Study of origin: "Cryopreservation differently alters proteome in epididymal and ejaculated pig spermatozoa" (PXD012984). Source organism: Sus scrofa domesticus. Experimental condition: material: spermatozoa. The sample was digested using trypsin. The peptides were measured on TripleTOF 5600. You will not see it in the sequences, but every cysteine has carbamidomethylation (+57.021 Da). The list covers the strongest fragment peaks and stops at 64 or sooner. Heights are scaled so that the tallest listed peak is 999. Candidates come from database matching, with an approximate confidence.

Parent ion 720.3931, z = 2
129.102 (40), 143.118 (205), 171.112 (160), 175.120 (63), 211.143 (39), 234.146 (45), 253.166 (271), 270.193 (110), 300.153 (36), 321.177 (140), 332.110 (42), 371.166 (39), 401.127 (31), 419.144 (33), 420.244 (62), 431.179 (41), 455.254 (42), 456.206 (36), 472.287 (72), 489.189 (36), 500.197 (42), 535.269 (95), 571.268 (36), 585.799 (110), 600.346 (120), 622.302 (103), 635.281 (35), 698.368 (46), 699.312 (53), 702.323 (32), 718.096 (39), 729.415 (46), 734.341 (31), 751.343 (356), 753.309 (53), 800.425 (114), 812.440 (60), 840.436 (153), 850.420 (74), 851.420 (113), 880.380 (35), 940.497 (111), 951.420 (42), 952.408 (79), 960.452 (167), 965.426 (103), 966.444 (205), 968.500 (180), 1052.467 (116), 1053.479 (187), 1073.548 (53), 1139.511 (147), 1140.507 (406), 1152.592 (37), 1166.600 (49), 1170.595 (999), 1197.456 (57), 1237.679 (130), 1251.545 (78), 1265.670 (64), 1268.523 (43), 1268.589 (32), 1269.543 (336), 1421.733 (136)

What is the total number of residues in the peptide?
Residue count: 12.

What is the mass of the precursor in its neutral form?
(m/z − 1.00728) × 2 = 1438.772 Da.

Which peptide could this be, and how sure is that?
- LRPLCAEQPTVR (confidence 0.99)

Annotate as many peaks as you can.
175.120: y(1) | 253.166: b(2)-NH3 | 270.193: b(2) | 456.206: int EQPT | 472.287: y(4) | 585.799: y(10) 2+ | 600.346: y(5) | 699.312: int PLCAEQ | 800.425: y(7) | 812.440: a(7) | 840.436: b(7) | 940.497: a(8) | 960.452: y(8) | 968.500: b(8) | 1073.548: y(9) | 1152.592: y(10)-H2O | 1166.600: b(10) | 1170.595: y(10) | 1237.679: a(11) | 1265.670: b(11)

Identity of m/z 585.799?
The ion y(10) 2+ gives the peak at m/z 585.799; it corresponds to the last 10 residues (PLCAEQPTVR), charge 2+.

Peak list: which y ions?
y1, y4, y5, y7, y8, y9 and y10.